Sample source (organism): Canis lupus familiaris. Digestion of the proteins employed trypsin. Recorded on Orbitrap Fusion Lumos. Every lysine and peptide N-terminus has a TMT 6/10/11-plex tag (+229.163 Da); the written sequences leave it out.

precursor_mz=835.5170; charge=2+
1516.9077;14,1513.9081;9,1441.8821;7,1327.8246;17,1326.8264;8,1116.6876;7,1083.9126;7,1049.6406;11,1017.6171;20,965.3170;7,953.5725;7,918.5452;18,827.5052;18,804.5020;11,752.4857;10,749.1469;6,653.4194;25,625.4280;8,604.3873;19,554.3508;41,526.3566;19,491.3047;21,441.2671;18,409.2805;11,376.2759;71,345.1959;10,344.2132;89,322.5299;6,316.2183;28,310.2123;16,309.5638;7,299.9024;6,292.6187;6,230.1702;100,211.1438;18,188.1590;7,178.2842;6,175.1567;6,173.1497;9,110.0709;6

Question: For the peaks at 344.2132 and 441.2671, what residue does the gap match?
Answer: A difference of 97.0539 is observed; it matches proline (P), residue mass 97.0528.

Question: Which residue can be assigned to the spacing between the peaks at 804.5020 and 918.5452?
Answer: The observed gap, 114.0432, agrees with the residue mass of asparagine (N), 114.0429.

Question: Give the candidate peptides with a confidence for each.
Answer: NPLVVNSIIDK
Posterior probability: 99%

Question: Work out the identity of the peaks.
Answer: 376.2759 = y(1) | 491.3047 = y(2) | 604.3873 = y(3) | 804.5020 = y(5) | 918.5452 = y(6) | 1017.6171 = y(7) | 1116.6876 = y(8) | 1326.8264 = y(10) | 344.2132 = b(1) | 441.2671 = b(2) | 554.3508 = b(3) | 653.4194 = b(4) | 752.4857 = b(5) | 953.5725 = b(7) | 316.2183 = a(1) | 526.3566 = a(3) | 625.4280 = a(4) | 211.1438 = internal PL | 310.2123 = internal PLV | 409.2805 = internal PLVV | 230.1702 = tag ion

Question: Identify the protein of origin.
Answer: rRNA adenine N(6)-methyltransferase (DIMT1, A0A8I3RUT0), residues 41 to 51; the same sequence is also encoded elsewhere (other genes: 5).

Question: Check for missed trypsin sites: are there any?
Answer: No missed sites.